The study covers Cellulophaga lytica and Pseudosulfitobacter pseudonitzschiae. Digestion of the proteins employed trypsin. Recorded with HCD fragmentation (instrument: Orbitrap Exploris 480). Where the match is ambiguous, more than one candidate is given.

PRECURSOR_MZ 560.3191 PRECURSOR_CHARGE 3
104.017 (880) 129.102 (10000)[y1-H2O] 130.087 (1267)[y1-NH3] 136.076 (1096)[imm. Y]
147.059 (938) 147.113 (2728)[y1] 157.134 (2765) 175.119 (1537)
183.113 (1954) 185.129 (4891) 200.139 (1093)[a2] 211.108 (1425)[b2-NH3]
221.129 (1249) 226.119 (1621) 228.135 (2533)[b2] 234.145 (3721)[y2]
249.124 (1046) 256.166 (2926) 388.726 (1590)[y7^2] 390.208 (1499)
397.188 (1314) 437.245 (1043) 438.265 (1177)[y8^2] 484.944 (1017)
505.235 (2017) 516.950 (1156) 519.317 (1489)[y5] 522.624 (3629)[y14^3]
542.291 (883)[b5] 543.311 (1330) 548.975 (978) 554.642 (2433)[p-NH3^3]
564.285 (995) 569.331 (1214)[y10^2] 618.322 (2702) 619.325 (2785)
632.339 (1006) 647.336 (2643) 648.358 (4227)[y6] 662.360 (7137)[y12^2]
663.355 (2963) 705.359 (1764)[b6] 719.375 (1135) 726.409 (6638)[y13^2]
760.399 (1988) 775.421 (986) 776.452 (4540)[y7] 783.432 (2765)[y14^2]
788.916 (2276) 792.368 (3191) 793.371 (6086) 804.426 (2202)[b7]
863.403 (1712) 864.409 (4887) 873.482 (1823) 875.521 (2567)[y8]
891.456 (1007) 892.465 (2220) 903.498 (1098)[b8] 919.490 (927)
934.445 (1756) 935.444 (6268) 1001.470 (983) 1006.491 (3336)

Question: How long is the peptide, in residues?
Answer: Residue count: 15.

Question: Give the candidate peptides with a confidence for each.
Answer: LNKGEYVVKEATISK
Certainty: secure